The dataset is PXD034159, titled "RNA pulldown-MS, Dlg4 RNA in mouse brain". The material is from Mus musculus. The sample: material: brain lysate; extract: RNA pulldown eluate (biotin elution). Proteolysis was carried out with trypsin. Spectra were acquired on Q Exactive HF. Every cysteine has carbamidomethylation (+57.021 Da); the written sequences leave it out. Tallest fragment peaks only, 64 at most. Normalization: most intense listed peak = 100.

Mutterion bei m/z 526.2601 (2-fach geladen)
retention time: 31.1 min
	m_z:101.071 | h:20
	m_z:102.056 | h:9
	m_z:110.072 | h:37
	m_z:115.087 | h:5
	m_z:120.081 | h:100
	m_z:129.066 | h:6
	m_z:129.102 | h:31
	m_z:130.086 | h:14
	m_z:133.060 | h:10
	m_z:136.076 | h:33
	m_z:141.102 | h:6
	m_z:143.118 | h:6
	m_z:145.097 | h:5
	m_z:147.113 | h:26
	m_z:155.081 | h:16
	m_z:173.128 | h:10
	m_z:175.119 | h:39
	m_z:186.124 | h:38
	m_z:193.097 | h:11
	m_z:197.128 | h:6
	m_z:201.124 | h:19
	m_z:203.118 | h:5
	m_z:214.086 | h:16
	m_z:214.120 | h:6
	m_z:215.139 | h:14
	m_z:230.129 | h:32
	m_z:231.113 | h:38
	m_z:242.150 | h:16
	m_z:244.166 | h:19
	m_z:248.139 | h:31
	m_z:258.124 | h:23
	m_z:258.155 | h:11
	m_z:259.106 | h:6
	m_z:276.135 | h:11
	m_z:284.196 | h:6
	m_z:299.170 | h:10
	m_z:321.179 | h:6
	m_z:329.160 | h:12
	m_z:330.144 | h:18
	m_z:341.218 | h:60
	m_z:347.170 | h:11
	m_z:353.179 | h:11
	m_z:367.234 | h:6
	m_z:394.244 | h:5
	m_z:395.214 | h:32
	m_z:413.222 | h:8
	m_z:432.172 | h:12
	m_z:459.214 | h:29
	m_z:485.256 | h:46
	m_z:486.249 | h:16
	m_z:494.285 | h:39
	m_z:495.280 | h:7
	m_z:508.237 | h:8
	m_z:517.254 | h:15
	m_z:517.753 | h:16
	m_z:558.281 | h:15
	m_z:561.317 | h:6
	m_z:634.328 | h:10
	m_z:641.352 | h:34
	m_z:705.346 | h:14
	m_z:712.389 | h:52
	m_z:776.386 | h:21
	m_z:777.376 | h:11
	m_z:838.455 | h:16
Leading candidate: QFAFVHM[Oxidation]R
ID confidence: 99%
Other candidates: none close
Modifications: oxidation on M7
Calculated mass: 1050.5069 Da
Explained intensity: 49%
Backbone bonds with an ion: 5 of 7
What each peak is: 101.07: a1 | 110.07: immonium H | 120.08: immonium F | 175.12: y1 | 248.14: a2 | 258.12: b2-H2O | 258.16: y2-CH4SO | 259.11: b2-NH3 | 276.14: b2 | 321.18: y5-CH4SO++ | 329.16: b3-H2O | 330.14: b3-NH3 | 347.17: b3 | 353.18: y5++ | 395.21: y3-CH4SO | 459.21: y3 | 494.29: y4-CH4SO | 517.25: parent-H2O++ | 517.75: parent-NH3++ | 558.28: y4 | 641.35: y5-CH4SO | 705.35: y5 | 712.39: y6-CH4SO | 776.39: y6